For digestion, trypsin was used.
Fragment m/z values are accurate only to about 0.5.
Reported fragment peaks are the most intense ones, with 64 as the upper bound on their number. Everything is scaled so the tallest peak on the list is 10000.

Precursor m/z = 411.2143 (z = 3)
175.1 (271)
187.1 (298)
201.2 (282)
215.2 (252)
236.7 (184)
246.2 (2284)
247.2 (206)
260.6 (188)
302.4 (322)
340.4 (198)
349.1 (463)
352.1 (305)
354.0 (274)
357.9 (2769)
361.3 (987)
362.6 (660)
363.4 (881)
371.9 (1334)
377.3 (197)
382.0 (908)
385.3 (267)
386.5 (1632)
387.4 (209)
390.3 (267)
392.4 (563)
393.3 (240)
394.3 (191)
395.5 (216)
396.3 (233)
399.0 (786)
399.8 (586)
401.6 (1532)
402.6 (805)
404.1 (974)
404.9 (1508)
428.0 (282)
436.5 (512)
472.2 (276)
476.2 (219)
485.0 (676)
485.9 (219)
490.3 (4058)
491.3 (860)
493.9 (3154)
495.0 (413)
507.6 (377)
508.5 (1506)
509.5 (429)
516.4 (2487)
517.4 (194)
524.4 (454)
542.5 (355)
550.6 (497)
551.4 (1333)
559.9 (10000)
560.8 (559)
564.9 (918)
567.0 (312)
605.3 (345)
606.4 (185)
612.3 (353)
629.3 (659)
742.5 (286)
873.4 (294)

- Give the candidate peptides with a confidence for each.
  ISKENGLEDAR [99%]

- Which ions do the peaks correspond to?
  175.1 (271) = y1
187.1 (298) = none
201.2 (282) = b2
215.2 (252) = none
236.7 (184) = none
246.2 (2284) = y2
247.2 (206) = none
260.6 (188) = none
302.4 (322) = y5(2+)
340.4 (198) = none
349.1 (463) = none
352.1 (305) = none
354.0 (274) = none
357.9 (2769) = none
361.3 (987) = y3
362.6 (660) = none
363.4 (881) = none
371.9 (1334) = b7(2+)
377.3 (197) = none
382.0 (908) = none
385.3 (267) = none
386.5 (1632) = none
387.4 (209) = none
390.3 (267) = none
392.4 (563) = none
393.3 (240) = none
394.3 (191) = none
395.5 (216) = none
396.3 (233) = none
399.0 (786) = none
399.8 (586) = none
401.6 (1532) = none
402.6 (805) = none
404.1 (974) = none
404.9 (1508) = none
428.0 (282) = none
436.5 (512) = b8(2+)
472.2 (276) = y4-H2O
476.2 (219) = none
485.0 (676) = none
485.9 (219) = none
490.3 (4058) = y4
491.3 (860) = y4 isotope
493.9 (3154) = b9(2+)
495.0 (413) = none
507.6 (377) = none
508.5 (1506) = none
509.5 (429) = none
516.4 (2487) = y9(2+)
517.4 (194) = none
524.4 (454) = none
542.5 (355) = none
550.6 (497) = none
551.4 (1333) = none
559.9 (10000) = y10(2+)
560.8 (559) = none
564.9 (918) = none
567.0 (312) = none
605.3 (345) = none
606.4 (185) = none
612.3 (353) = none
629.3 (659) = b6
742.5 (286) = b7
873.4 (294) = none

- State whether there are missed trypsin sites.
  It contains 1, located after K3.